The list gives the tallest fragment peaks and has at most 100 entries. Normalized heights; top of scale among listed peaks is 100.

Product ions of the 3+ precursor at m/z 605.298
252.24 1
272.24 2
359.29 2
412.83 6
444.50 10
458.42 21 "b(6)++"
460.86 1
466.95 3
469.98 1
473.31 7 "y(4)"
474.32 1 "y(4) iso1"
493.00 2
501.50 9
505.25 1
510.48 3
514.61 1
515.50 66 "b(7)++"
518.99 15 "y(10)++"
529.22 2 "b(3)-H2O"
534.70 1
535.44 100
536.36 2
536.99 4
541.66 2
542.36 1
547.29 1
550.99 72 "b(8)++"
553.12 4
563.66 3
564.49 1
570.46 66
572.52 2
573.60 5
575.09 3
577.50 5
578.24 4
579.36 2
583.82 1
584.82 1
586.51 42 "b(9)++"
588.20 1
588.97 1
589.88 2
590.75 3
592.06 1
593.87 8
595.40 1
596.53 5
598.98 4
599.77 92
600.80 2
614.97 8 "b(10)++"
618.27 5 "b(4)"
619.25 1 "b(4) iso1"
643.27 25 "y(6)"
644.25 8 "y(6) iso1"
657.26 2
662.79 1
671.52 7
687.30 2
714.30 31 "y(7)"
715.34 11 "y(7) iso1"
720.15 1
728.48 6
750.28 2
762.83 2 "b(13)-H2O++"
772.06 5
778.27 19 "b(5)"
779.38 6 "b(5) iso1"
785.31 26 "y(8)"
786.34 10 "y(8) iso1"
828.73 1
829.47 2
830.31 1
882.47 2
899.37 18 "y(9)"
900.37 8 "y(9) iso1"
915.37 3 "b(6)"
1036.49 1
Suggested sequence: [TMT6plex]-ETSAC[Carbamidomethyl]HNAAGLNSPR, probability 0.99
Modified residues: a TMT 6/10/11-plex tag on the N-terminus and carbamidomethylation on C5
Molecular formula: C70[13C]4H121N24[15N]O26S
Explained intensity: 50%
Bonds covered: 8 of 14
Observed mass: 1812.872 Da
Residues the ladder does not order: E1-A4, N12-R15

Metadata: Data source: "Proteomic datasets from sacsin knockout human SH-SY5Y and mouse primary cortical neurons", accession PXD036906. The sample under study is from Mus musculus. Protease for the digest: trypsin. Fragmentation mode: CID. Expect fragment mass errors of up to 0.5 m/z.